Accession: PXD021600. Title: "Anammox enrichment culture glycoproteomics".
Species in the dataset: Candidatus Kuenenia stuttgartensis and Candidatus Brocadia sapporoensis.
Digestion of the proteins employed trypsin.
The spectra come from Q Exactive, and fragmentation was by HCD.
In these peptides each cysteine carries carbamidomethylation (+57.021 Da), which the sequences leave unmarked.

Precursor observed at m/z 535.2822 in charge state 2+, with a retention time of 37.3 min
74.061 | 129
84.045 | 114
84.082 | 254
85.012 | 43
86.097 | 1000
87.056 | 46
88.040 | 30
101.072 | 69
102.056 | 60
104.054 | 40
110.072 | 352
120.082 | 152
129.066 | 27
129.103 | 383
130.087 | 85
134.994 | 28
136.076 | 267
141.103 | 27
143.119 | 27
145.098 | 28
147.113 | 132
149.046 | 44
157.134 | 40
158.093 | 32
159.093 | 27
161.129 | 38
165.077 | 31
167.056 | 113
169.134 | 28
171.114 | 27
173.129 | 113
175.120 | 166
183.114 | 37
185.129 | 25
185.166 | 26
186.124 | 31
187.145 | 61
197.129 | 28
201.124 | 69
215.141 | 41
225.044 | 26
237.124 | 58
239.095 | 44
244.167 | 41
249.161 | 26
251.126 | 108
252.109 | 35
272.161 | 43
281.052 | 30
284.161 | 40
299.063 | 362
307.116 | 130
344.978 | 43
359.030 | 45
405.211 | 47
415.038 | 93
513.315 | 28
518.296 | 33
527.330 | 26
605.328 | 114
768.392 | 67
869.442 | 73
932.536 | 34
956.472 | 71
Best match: ISTYSITER, probability 99%
Mods: none | Molecular formula: C46H76N12O17 | Monoisotopic mass: 1068.5451 Da | Cleavages seen: 7 of 8 | Protein match: Deoxyhypusine synthase (KsCSTR_25140, Q1Q435) | Organism: Kuenenia stuttgartiensis | Residues whose order the peaks leave open: T7-E8
Ions assigned: Imm-L/I (86.097), Imm-Y (136.076), y1+ (175.120), Imm-T (74.061), Imm-E-H2O (84.045), y5+ (605.328), a2+ (173.129), y7+ (869.442), y8+ (956.472), b2+ (201.124), y6+ (768.392), Imm-E (102.056), y3+ (405.211), b3-H2O+ (284.161), b2-H2O+ (183.114), y4+ (518.296), y1-NH3+ (158.093)